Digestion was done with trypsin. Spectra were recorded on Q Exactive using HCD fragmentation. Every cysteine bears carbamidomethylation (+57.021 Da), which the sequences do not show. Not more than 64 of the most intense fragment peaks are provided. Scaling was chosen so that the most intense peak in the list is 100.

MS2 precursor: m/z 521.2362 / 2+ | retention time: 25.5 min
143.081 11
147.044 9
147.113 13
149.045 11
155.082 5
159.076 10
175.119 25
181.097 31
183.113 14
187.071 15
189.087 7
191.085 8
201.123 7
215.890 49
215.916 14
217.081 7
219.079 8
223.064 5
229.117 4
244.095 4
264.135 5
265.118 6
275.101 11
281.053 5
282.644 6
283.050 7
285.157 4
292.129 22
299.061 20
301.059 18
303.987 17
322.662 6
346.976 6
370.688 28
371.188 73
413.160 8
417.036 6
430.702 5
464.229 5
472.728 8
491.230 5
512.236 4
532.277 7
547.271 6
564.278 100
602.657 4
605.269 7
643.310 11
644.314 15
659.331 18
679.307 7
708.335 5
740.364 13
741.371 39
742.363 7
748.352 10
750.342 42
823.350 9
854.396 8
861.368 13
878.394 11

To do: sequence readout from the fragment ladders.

The precursor ion at m/z 521.2362 carries charge 2+, so its neutral mass is 1040.458 Da.

y series | from C-terminus | start H2O + H+ (19.018):
y1 175.119: +156.101 = R
y 564.278: +389.159 = a stretch that the mass alone does not identify
y 679.307: +115.029 = D
y 750.342: +71.035 = A
y 878.394: +128.052 = Q
Difference between MH+ and the last y ion: 163.07 = Y

Result: YQAD<gap 389.159>R, incomplete where a mass is shown.

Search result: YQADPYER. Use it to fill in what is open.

The gap of 389.159 is PYE, calculated 389.159.
The peptide's calculated mass is 1040.456 Da.

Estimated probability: 0.99
Annotated peaks:
- y1, 175.119
- a2, 264.135
- b2-NH3, 275.101
- y4²⁺, 282.644
- b2, 292.129
- y7-H2O²⁺, 430.702
- p-H2O²⁺, 512.236
- y4, 564.278
- y5, 679.307
- y6, 750.342
- y7-NH3, 861.368
- y7, 878.394